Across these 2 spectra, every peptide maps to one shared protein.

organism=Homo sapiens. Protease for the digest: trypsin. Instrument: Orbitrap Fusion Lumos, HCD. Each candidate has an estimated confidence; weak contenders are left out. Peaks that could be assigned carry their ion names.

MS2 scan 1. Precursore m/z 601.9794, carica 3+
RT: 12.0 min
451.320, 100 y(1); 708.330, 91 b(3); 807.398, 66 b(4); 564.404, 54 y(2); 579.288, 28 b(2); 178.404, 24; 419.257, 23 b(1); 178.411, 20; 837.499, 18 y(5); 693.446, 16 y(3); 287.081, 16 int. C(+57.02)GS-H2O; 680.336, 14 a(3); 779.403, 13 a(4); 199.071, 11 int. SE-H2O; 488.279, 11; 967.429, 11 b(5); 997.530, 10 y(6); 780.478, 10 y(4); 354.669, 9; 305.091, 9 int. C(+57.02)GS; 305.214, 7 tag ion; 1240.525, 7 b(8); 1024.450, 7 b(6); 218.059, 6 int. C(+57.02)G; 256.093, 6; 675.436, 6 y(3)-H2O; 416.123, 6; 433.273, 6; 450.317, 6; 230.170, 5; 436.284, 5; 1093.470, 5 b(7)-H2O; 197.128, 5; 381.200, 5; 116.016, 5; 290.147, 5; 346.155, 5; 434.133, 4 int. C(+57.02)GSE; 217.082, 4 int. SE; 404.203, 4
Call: (+304.21)-NC(+57.02)EVC(+57.02)GSEIK(+304.21) (99%)

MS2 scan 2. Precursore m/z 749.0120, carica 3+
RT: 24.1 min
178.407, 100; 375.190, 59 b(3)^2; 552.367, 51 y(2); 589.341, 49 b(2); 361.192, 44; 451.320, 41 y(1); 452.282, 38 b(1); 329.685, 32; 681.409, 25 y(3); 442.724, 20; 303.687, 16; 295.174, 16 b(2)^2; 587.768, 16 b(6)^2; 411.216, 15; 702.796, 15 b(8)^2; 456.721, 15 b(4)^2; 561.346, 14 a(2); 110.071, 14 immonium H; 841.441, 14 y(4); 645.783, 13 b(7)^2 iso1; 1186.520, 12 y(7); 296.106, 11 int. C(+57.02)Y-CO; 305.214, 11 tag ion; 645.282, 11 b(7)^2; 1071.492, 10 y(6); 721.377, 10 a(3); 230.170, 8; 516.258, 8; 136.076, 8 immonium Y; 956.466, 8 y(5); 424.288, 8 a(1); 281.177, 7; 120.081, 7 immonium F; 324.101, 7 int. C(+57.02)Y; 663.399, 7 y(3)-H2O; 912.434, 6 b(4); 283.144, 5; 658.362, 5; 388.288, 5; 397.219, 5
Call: (+304.21)-FHC(+57.02)YFDDDC(+57.02)ETK(+304.21) (99%)

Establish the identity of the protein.
DBF4-type zinc finger-containing protein 2 (ZDBF2, Q9HCK1).